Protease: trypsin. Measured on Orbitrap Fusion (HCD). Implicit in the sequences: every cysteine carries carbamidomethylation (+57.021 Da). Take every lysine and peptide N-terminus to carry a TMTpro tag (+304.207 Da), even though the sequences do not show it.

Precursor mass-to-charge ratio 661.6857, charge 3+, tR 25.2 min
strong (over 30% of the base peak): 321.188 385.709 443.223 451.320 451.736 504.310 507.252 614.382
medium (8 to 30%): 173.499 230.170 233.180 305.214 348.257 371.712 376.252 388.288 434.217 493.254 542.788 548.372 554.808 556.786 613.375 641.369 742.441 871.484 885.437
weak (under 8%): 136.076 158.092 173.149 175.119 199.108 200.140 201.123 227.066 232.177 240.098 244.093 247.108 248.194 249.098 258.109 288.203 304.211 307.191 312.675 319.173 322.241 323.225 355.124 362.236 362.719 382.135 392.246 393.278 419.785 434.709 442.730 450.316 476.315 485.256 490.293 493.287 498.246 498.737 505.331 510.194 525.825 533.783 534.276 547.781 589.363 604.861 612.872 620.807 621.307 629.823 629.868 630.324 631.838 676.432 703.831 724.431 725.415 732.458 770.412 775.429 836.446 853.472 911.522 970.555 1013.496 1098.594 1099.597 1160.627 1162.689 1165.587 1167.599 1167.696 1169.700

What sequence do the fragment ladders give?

The 3+ precursor at m/z 661.6857 corresponds to a neutral mass of 1982.035 Da.

y series, C-terminal residue first, counted from water plus a proton (19.018):
y1 451.320: +432.302 = K(+304.21)
y2 614.382: +163.062 = Y
y3 742.441: +128.059 = Q
y4 871.484: +129.043 = E
y5 970.555: +99.071 = V
From the last y ion to the whole peptide (MH+): 1012.49 = a gap, not read here

b-ion series, N-terminus onward, starting at 1.007 (a proton):
b1 376.252: +375.245 = A with the terminal +304.21
b2 504.310: +128.058 = Q
b3 641.369: +137.059 = H
b4 770.412: +129.043 = E
b5 885.437: +115.025 = D
b6 1013.496: +128.059 = Q

AQHEDQVEQYK is the matched peptide, and its calculated mass is 1982.035 Da.

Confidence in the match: high
Peak annotations:
* 136.08 = immonium Y
* 240.10 = int. EQ-H2O
* 244.09 = int. DQ
* 258.11 = int. EQ
* 305.21 = whole tag
* 312.68 = b3-NH3^2
* 321.19 = b3^2
* 348.26 = a1
* 376.25 = b1
* 382.14 = int. HED
* 385.71 = b4^2
* 434.22 = b5-H2O^2
* 434.71 = b5-NH3^2
* 443.22 = b5^2
* 451.32 = y1
* 476.32 = a2
* 498.25 = b6-H2O^2
* 498.74 = b6-NH3^2
* 504.31 = b2
* 507.25 = b6^2
* 510.19 = int. QHED
* 547.78 = b7-H2O^2
* 556.79 = b7^2
* 613.38 = a3
* 614.38 = y2
* 621.31 = b8^2
* 641.37 = b3
* 724.43 = y3-H2O
* 725.42 = y3-NH3
* 742.44 = y3
* 770.41 = b4
* 853.47 = y4-H2O
* 871.48 = y4
* 885.44 = b5
* 970.56 = y5
* 1013.50 = b6